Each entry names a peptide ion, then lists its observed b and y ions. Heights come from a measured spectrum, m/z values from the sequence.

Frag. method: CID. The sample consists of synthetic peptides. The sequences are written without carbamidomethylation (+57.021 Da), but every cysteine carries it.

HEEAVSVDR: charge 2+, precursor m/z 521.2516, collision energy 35
mz 175.119 intensity 10 = y1; mz 267.109 intensity 40 = b2;
mz 290.146 intensity 5 = y2; mz 323.680 intensity 25 = y6^2+;
mz 388.201 intensity 4 = y7^2+; mz 396.151 intensity 12 = b3;
mz 467.188 intensity 6 = b4; mz 476.246 intensity 16 = y4;
mz 566.257 intensity 10 = b5; mz 575.315 intensity 14 = y5;
mz 646.352 intensity 40 = y6; mz 653.289 intensity 6 = b6;
mz 752.357 intensity 6 = b7; mz 775.394 intensity 100 = y7;
mz 867.384 intensity 9 = b8; mz 904.437 intensity 43 = y8

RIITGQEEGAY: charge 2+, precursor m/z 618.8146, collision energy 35
mz 182.081 intensity 7 = y1; mz 253.118 intensity 4 = y2;
mz 270.192 intensity 2 = b2; mz 310.140 intensity 4 = y3;
mz 383.277 intensity 22 = b3; mz 399.727 intensity 1 = b7^2+;
mz 439.182 intensity 5 = y4; mz 464.248 intensity 3 = b8^2+;
mz 484.324 intensity 12 = b4; mz 492.759 intensity 29 = b9^2+;
mz 528.278 intensity 100 = b10^2+; mz 541.346 intensity 2 = b5;
mz 568.225 intensity 6 = y5; mz 669.404 intensity 11 = b6;
mz 696.284 intensity 1 = y6; mz 753.305 intensity 5 = y7;
mz 798.447 intensity 11 = b7; mz 854.353 intensity 17 = y8;
mz 927.489 intensity 16 = b8; mz 967.437 intensity 2 = y9;
mz 984.511 intensity 11 = b9; mz 1055.548 intensity 32 = b10

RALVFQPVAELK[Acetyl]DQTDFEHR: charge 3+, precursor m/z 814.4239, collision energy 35
mz 294.187 intensity 3 = b5^2+; mz 312.178 intensity 20 = y2;
mz 341.230 intensity 4 = b3; mz 358.216 intensity 4 = b6^2+;
mz 402.685 intensity 4 = y6^2+; mz 406.742 intensity 6 = b7^2+;
mz 440.298 intensity 16 = b4; mz 441.220 intensity 13 = y3;
mz 456.277 intensity 7 = b8^2+; mz 466.715 intensity 6 = y7^2+;
mz 491.795 intensity 4 = b9^2+; mz 524.228 intensity 7 = y8^2+;
mz 556.317 intensity 8 = b10^2+; mz 587.366 intensity 17 = b5;
mz 588.289 intensity 48 = y4; mz 609.281 intensity 11 = y9^2+;
mz 612.859 intensity 6 = b11^2+; mz 665.823 intensity 17 = y10^2+;
mz 697.911 intensity 8 = b12^2+; mz 703.316 intensity 31 = y5;
mz 715.425 intensity 100 = b6; mz 730.344 intensity 12 = y11^2+;
mz 755.425 intensity 6 = b13^2+; mz 765.863 intensity 14 = y12^2+;
mz 804.363 intensity 30 = y6; mz 819.454 intensity 2 = b14^2+;
mz 863.923 intensity 25 = y14^2+; mz 869.978 intensity 8 = b15^2+;
mz 911.546 intensity 33 = b8; mz 927.953 intensity 19 = y15^2+;
mz 932.422 intensity 28 = y7; mz 982.583 intensity 31 = b9;
mz 1001.487 intensity 10 = y16^2+; mz 1047.449 intensity 72 = y8;
mz 1051.021 intensity 2 = y17^2+; mz 1065.547 intensity 8 = b18^2+;
mz 1107.563 intensity 2 = y18^2+; mz 1111.626 intensity 45 = b10;
mz 1134.076 intensity 15 = b19^2+; mz 1143.082 intensity 5 = y19^2+;
mz 1217.555 intensity 34 = y9; mz 1224.710 intensity 22 = b11;
mz 1330.639 intensity 12 = y10; mz 1394.815 intensity 11 = b12;
mz 1459.681 intensity 6 = y11; mz 1509.842 intensity 15 = b13;
mz 1530.718 intensity 8 = y12; mz 1637.901 intensity 1 = b14;
mz 1726.839 intensity 2 = y14

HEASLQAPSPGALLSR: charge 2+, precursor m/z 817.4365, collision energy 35
mz 267.109 intensity 7 = b2; mz 338.146 intensity 3 = b3;
mz 375.235 intensity 1 = y3; mz 425.178 intensity 2 = b4;
mz 449.261 intensity 2 = y9^2+; mz 488.319 intensity 3 = y4;
mz 538.262 intensity 8 = b5; mz 559.356 intensity 2 = y5;
mz 630.323 intensity 1 = b13^2+; mz 666.321 intensity 24 = b6;
mz 684.386 intensity 1 = y14^2+; mz 686.865 intensity 2 = b14^2+;
mz 713.430 intensity 14 = y7; mz 737.358 intensity 51 = b7;
mz 800.462 intensity 8 = y8; mz 897.515 intensity 100 = y9;
mz 921.442 intensity 5 = b9; mz 968.552 intensity 48 = y10;
mz 1018.495 intensity 1 = b10; mz 1075.517 intensity 1 = b11;
mz 1096.611 intensity 27 = y11; mz 1146.554 intensity 2 = b12;
mz 1209.695 intensity 10 = y12; mz 1259.638 intensity 2 = b13;
mz 1296.727 intensity 14 = y13; mz 1367.764 intensity 24 = y14;
mz 1372.722 intensity 2 = b14; mz 1459.754 intensity 2 = b15;
mz 1496.807 intensity 4 = y15

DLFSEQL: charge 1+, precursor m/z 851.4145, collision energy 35
mz 260.160 intensity 6 = y2; mz 376.187 intensity 15 = b3;
mz 389.203 intensity 5 = y3; mz 463.219 intensity 7 = b4;
mz 476.235 intensity 15 = y4; mz 592.261 intensity 42 = b5;
mz 623.304 intensity 24 = y5; mz 720.320 intensity 100 = b6;
mz 736.388 intensity 2 = y6

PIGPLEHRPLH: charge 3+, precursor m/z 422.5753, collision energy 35
mz 156.077 intensity 3 = y1; mz 211.144 intensity 5 = b2;
mz 261.661 intensity 1 = y4^2+; mz 268.166 intensity 1 = b3;
mz 269.161 intensity 3 = y2; mz 330.190 intensity 16 = y5^2+;
mz 365.218 intensity 1 = b4; mz 366.214 intensity 3 = y3;
mz 372.706 intensity 1 = b7^2+; mz 394.712 intensity 3 = y6^2+;
mz 450.756 intensity 3 = b8^2+; mz 451.254 intensity 3 = y7^2+;
mz 478.302 intensity 3 = b5; mz 499.780 intensity 7 = y8^2+;
mz 522.315 intensity 2 = y4; mz 528.291 intensity 100 = y9^2+;
mz 555.825 intensity 11 = b10^2+; mz 584.833 intensity 22 = y10^2+;
mz 607.345 intensity 4 = b6; mz 659.374 intensity 2 = y5;
mz 900.505 intensity 1 = b8; mz 901.500 intensity 1 = y7

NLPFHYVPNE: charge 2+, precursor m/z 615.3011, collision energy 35
mz 228.134 intensity 4 = b2; mz 262.103 intensity 3 = y2;
mz 359.156 intensity 74 = y3; mz 458.225 intensity 3 = y4;
mz 472.255 intensity 1 = b4; mz 484.753 intensity 2 = b8^2+;
mz 501.738 intensity 15 = y8^2+; mz 541.775 intensity 9 = b9^2+;
mz 558.280 intensity 3 = y9^2+; mz 609.314 intensity 6 = b5;
mz 772.378 intensity 3 = b6; mz 871.446 intensity 100 = b7;
mz 968.499 intensity 2 = b8; mz 1002.468 intensity 22 = y8;
mz 1082.542 intensity 2 = b9

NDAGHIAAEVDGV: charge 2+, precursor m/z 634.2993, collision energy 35
mz 230.077 intensity 5 = b2; mz 290.135 intensity 22 = y3;
mz 301.114 intensity 3 = b3; mz 389.203 intensity 24 = y4;
mz 440.201 intensity 19 = b9^2+; mz 455.735 intensity 3 = y9^2+;
mz 484.246 intensity 7 = y10^2+; mz 489.736 intensity 19 = b10^2+;
mz 495.195 intensity 8 = b5; mz 518.246 intensity 25 = y5;
mz 519.764 intensity 14 = y11^2+; mz 547.249 intensity 85 = b11^2+;
mz 575.760 intensity 97 = b12^2+; mz 577.278 intensity 12 = y12^2+;
mz 589.283 intensity 27 = y6; mz 608.279 intensity 15 = b6;
mz 660.320 intensity 7 = y7; mz 679.316 intensity 36 = b7;
mz 750.353 intensity 47 = b8; mz 773.404 intensity 2 = y8;
mz 879.396 intensity 86 = b9; mz 910.463 intensity 5 = y9;
mz 967.484 intensity 8 = y10; mz 978.464 intensity 100 = b10;
mz 1038.521 intensity 10 = y11; mz 1093.491 intensity 20 = b11;
mz 1150.512 intensity 7 = b12